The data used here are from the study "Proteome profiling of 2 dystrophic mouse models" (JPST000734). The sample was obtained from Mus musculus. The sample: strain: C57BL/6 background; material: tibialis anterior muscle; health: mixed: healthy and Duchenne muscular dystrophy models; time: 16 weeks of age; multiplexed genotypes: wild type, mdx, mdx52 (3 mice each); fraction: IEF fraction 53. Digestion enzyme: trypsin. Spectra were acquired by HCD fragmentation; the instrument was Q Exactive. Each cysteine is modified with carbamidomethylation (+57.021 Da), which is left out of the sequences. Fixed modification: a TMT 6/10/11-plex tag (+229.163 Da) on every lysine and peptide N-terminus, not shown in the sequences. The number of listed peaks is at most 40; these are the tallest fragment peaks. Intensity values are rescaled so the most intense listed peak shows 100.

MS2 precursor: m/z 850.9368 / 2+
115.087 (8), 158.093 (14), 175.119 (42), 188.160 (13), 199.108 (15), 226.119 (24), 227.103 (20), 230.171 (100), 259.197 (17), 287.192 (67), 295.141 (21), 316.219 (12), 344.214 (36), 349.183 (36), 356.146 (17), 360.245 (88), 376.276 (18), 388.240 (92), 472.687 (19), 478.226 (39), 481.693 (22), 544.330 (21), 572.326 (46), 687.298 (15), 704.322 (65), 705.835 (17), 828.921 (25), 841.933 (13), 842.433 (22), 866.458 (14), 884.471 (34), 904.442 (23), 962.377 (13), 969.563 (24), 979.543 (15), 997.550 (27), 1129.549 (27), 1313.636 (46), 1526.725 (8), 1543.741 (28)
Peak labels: 230.171: whole tag; 388.240: b2; 360.245: a2; 287.192: b1; 704.322: y6; 1313.636: y12; 572.326: b4; 175.119: y1; 478.226: y4; 349.183: y3; 884.471: b7; 997.550: b8; 1129.549: y10; 969.563: a8; 226.119: internal PQ; 904.442: y8; 842.433: precursor-H2O++ isotope; 544.330: a4; 227.103: internal PE; 356.146: internal PEE; 259.197: a1; 687.298: y6-NH3; 979.543: b8-H2O; 199.108: internal TP; 158.093: y1-NH3; 866.458: b7-H2O; 841.933: precursor-H2O++
Peptide call: GTPSPQSIPEESSR (0.99)
PTMs: only the fixed ones
Error: +0.6 ppm
Matched intensity: 80%
Backbone bonds with an ion: 9 of 13
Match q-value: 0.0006
Precursor neutral mass: 1699.859 Da
Order not shown by the fragments: P3-S4, P5-Q6, P9-E10